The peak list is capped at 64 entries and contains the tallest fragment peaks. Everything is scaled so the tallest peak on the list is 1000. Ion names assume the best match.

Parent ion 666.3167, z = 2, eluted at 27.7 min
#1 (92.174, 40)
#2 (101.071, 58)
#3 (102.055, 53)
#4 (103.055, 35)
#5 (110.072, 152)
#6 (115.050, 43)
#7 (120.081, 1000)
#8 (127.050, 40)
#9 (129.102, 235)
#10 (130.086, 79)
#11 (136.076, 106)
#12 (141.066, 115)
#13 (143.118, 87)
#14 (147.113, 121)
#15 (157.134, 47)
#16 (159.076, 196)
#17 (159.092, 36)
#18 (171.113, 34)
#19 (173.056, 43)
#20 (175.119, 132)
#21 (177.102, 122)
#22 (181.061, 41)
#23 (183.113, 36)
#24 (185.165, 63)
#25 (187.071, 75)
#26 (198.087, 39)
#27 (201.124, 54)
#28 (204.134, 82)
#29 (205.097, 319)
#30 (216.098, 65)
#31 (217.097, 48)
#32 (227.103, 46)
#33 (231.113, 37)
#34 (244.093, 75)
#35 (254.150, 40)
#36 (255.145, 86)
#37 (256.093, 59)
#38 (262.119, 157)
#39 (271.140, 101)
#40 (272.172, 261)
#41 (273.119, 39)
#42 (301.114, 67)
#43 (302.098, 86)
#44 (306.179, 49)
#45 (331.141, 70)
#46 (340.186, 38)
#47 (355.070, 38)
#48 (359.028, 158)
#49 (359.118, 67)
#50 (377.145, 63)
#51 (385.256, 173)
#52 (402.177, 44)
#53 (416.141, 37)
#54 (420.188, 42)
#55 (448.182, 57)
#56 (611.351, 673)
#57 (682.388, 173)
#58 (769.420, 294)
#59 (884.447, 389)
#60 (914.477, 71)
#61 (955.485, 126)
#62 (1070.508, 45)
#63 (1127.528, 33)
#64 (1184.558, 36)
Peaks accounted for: 175.119 (y1 +R), 272.172 (y2 +P), 385.256 (y3 +L), 611.351 (y5 +PE), 682.388 (y6 +A), 769.420 (y7 +S), 884.447 (y8 +D), 955.485 (y9 +A), 1070.508 (y10 +N(+0.98)), 1127.528 (y11 +G), 1184.558 (y12 +G), 205.097 (b2 +FG), 262.119 (b3 +G), 377.145 (b4 +N(+0.98)), 448.182 (b5 +A), 255.145 (y2-17), 177.102 (a2), 420.188 (a5), 115.050 (int. GG), 141.066 (int. SA-18), 159.076 (int. SA), 173.056 (int. GN(+0.98)), 187.071 (int. N(+0.98)A), 227.103 (int. PE), 244.093 (int. GN(+0.98)A), 301.114 (int. GGN(+0.98)A), 302.098 (int. N(+0.98)AD), 340.186 (int. PEL), 359.118 (int. GN(+0.98)AD), 102.055 (immonium E), 120.081 (immonium F)
Candidates, best first:
  FGGN(+0.98)ADSAPELPR | 99%
Mods: deamidation on N4
Formula: C57H86N16O21
Theoretical neutral mass: 1330.6153 Da
Intensity explained: 69%
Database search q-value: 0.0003
Species: Aliivibrio salmonicida

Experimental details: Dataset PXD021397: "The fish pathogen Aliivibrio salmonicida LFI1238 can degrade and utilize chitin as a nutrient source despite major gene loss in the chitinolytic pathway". Source species: Aliivibrio salmonicida LFI1238. The digesting enzyme was trypsin. Tandem mass spectra were obtained on Q Exactive by means of HCD fragmentation.